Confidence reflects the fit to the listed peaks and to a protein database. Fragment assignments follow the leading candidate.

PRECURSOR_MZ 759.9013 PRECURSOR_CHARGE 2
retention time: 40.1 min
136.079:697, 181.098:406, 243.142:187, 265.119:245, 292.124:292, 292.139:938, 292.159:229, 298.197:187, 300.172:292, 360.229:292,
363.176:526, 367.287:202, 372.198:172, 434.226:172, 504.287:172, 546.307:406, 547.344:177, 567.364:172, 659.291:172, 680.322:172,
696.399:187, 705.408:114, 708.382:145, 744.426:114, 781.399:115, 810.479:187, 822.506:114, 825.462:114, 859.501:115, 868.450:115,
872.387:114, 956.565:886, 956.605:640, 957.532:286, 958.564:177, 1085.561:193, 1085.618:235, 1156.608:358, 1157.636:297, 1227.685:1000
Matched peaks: a1 = 136.08 | b2 = 292.12 | int(LW) = 300.17 | y3 = 360.23 | b3 = 363.18 | y6-17(2+) = 372.20 | y4 = 546.31 | y7 = 859.50 | y8 = 956.57 | y9 = 1085.62 | y10 = 1156.61 | y11 = 1227.69
Peptide: YQAAEPVTLWVNK
Match probability: 0.99
Chemical formula: C71H107N17O20; Theoretical neutral mass: 1517.7878 Da; Cleavages seen: 7 of 12; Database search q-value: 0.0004; Measured neutral mass: 1517.788 Da; Order not shown by the fragments: Y1-Q2, V7-L9, V11-K13

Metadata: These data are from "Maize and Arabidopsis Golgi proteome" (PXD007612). Species listed for the study: Arabidopsis thaliana and Zea mays. For digestion, trypsin was used. Tandem mass spectra were obtained on TripleTOF 5600.